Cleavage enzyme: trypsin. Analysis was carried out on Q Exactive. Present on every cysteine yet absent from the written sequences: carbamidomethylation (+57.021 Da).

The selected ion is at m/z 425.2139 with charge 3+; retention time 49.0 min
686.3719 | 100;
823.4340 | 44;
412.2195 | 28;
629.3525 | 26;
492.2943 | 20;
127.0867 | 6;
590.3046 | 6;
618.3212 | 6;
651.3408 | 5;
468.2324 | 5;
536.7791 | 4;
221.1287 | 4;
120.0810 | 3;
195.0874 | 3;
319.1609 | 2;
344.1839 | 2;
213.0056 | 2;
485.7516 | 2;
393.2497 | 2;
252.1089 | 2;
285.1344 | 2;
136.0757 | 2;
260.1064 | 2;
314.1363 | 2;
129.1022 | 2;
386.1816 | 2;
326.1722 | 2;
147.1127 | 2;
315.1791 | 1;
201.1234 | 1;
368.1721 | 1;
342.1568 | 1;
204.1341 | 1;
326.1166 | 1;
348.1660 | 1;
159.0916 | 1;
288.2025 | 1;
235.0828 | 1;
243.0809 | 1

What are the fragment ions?
288.2025: y2 +LR | 492.2943: y4 +GF | 629.3525: y5 +H | 315.1791: y5²⁺ | 686.3719: y6 +G | 823.4340: y7 +H | 412.2195: y7²⁺ | 485.7516: y8²⁺ +F | 314.1363: b6-H2O²⁺ | 195.0874: int(HG) | 252.1089: int(GHG) | 285.1344: int(FH) | 342.1568: int(FHG) | 368.1721: int(TFH-H2O) | 386.1816: int(TFH) | 120.0810: Imm-F

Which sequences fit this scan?
AMTFHGHGFLR - 0.99